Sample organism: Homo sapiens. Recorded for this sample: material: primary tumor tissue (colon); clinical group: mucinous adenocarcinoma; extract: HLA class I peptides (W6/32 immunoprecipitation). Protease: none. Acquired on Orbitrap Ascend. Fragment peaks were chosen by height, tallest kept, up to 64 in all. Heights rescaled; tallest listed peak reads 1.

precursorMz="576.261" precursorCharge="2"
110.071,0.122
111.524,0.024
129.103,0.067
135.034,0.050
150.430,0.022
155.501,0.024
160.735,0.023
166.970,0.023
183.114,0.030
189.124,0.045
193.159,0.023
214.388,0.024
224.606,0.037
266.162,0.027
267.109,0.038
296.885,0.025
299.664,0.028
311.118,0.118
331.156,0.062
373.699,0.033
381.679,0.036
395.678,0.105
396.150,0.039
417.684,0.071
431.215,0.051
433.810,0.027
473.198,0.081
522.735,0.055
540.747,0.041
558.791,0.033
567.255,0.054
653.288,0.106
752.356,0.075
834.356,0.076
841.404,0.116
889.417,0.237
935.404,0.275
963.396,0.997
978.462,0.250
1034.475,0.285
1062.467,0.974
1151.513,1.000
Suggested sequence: (+42.01)-MHKEEHEVA
Estimated probability: 0.95
Other contenders: nothing close
Theoretical neutral mass: 1150.5077 Da; Bond coverage: 5 of 8; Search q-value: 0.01
Peak identities: 110.071 H immonium; 189.124 y2; 266.162 int(HK); 267.109 int(EH); 311.118 b2; 396.150 int(EEH); 417.684 b6++; 473.198 b7-H2O++; 522.735 b8-H2O++; 567.255 prec-H2O++; 834.356 b6; 841.404 y7; 935.404 a7; 963.396 b7; 978.462 y8; 1034.475 a8; 1062.467 b8; 1151.513 prec